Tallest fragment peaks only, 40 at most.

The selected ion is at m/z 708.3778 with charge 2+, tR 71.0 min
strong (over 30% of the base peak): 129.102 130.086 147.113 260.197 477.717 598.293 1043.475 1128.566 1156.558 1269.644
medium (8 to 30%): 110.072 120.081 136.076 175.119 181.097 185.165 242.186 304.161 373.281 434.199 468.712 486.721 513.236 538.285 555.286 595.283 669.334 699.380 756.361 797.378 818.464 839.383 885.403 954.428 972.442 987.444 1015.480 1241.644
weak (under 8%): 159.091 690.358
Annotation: 147.113 y(1); 260.197 y(2); 373.281 y(3); 818.464 y(8); 598.293 b(6); 669.334 b(7); 756.361 b(8); 885.403 b(9); 972.442 b(10); 486.721 b(10) 2+; 1043.475 b(11); 1156.558 b(12); 1269.644 b(13); 129.102 y(1)-H2O; 130.086 y(1)-NH3; 242.186 y(2)-H2O; 434.199 b(9)-H2O 2+; 954.428 b(10)-H2O; 477.717 b(10)-H2O 2+; 513.236 b(11)-H2O 2+; 1015.480 a(11); 1128.566 a(12); 1241.644 a(13); 699.380 parent-H2O 2+
ID: (fo)-RAVAGDASESALLK
ID confidence: unlikely, 30%
Runners-up: -
Measured neutral mass: 1414.741 Da

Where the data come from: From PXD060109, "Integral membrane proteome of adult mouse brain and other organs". Sample source (organism): Mus musculus. Conditions of this sample: genotype: wild type; material: kidney; extract: integral membrane fraction (carbonate-extracted); time: adult. Digestion protease: trypsin.